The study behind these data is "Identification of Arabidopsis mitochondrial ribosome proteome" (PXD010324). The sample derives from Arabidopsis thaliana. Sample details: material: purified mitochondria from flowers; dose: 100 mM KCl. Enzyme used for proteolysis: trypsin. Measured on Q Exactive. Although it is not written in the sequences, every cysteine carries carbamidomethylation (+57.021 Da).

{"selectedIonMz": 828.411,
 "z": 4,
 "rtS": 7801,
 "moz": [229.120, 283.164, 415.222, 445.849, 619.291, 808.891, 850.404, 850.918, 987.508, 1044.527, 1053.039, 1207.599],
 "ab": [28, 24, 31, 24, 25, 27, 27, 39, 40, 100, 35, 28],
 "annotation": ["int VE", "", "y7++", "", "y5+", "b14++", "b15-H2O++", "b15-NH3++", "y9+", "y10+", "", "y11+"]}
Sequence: QVEKEFRESAPSLDTICLYGGTPIGQQMR, probability 60%